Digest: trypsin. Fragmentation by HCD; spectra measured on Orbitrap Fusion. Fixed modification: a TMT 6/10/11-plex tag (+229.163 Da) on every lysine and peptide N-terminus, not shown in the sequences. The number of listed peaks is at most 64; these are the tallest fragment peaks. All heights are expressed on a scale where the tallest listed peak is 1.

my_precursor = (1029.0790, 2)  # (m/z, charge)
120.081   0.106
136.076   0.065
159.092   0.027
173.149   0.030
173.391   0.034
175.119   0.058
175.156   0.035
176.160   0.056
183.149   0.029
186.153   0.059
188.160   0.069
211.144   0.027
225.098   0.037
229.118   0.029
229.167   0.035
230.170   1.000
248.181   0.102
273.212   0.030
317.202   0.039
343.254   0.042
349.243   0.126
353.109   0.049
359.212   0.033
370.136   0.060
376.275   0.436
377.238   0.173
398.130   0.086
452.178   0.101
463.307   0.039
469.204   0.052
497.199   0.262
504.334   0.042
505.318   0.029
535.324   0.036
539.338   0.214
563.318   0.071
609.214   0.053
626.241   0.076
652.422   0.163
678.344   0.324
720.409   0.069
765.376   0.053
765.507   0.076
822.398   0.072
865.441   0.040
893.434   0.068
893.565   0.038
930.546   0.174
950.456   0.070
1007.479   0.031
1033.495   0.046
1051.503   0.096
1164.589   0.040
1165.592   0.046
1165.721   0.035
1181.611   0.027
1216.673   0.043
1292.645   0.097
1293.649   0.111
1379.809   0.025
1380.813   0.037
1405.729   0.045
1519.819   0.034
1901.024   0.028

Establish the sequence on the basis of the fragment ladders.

The precursor m/z of 1029.0790 at charge 2+ translates to a neutral mass of 2056.143 Da.

The y ladder begins at 19.018 (water plus a proton) and is read from the C-terminus:
y1 376.275: +357.257 = K(+229.16)
y2 539.338: +163.063 = Y
y3 652.422: +113.084 = L/I
y4 765.507: +113.085 = L/I
y5 893.565: +128.058 = Q
y(n) 1379.809: +486.244 = residues left unassigned
Delta (MH+ - last y): 677.34 = residues left unassigned

b series from the N-terminal end, starting value H+ (1.007):
b1 377.238: +376.231 = F with the terminal +229.16
b2 563.318: +186.080 = W
b3 678.344: +115.026 = D
b4 765.376: +87.032 = S
b5 822.398: +57.022 = G
b6 893.434: +71.036 = A
b7 950.456: +57.022 = G
b8 1051.503: +101.047 = T
b9 1164.589: +113.086 = L/I
b10 1292.645: +128.056 = Q
b11 1405.729: +113.084 = L/I
How far from the last b ion to MH+ minus water? 633.41 = residues left unassigned

matched_peptide = FWDSGAGTLQILYK; calculated_mass = 2056.140 Da. Caveat: nothing in these steps tells L from I.

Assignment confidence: 99%
Peaks accounted for:
y1: 376.275
y2: 539.338
y3: 652.422
y4: 765.507
y5: 893.565
y11: 1379.809
b1: 377.238
b2: 563.318
b3: 678.344
b4: 765.376
b5: 822.398
b6: 893.434
b7: 950.456
b8: 1051.503
b9: 1164.589
b10: 1292.645
b11: 1405.729
b8-H2O: 1033.495
a1: 349.243
a2: 535.324
a6: 865.441
immonium F: 120.081
immonium Y: 136.076
immonium W: 159.092
tag ion: 230.170
b9 M+1: 1165.592
b10 M+1: 1293.649
y11 M+1: 1380.813